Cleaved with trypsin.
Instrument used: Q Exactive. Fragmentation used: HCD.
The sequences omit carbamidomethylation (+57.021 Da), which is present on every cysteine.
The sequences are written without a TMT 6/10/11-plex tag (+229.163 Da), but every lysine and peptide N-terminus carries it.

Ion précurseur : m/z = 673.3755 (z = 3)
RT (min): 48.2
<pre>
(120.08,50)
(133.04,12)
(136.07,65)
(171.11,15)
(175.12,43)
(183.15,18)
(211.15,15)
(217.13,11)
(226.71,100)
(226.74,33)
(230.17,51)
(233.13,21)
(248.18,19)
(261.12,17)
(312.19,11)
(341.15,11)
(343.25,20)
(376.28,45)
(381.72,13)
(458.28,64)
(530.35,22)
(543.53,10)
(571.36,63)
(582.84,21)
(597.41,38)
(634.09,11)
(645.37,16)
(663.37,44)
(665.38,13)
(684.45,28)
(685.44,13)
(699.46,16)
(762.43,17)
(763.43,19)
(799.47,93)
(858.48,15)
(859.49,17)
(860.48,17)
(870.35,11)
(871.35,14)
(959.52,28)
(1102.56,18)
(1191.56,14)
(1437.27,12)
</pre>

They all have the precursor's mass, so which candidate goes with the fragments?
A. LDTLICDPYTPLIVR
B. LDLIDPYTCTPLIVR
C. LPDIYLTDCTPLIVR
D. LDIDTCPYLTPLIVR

B.

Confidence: 99%
Ions assigned:
133.04	C(cam) immonium
136.07	Y immonium
175.12	y1
230.17	whole tag
312.19	TPL internal
343.25	b1
458.28	b2
571.36	b3
597.41	y5
684.45	b4
685.44	b4 iso1
799.47	b5
858.48	y7
959.52	y8